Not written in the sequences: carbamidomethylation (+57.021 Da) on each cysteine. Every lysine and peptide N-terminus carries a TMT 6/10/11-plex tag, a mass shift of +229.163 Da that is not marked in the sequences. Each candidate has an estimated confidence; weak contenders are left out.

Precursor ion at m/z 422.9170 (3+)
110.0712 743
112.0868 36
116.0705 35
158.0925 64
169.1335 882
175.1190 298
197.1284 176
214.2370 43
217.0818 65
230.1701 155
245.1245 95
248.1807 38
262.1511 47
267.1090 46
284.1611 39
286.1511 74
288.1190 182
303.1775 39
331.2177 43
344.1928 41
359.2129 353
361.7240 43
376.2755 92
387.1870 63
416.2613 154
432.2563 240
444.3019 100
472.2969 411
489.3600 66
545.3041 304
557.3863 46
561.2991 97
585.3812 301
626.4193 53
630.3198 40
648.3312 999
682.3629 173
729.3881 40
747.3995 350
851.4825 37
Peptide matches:
#1 EILHEIQR - 99%
Mods: only the fixed ones
Mass error: -0.2 ppm
Bonds covered: 7 of 7
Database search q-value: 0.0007
Species: Homo sapiens
Neutral mass: 1265.729 Da
Annotated peaks:
immonium H 110.0712
b2 472.2969
b1 359.2129
y4 545.3041
b3 585.3812
y1 175.1190
y5 682.3629
whole tag 230.1701
y3 416.2613
a2 444.3019
y2-NH3 286.1511
y1-NH3 158.0925
internal HE 267.1090
a3 557.3863
a1 331.2177
b4^2+ 361.7240
y2 303.1775
b5 851.4825
immonium R-NH3 112.0868

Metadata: Taxonomy: Homo sapiens. The sample: material: esophageal biopsy; multiplexed: Barrett's esophagus, paired adjacent normal and non-Barrett's control biopsies. Proteins were digested with trypsin. For these measurements the instrument was Q Exactive HF-X. These are deconvoluted peaks, so an ion of higher charge, the precursor included, can appear at its 1+ m/z.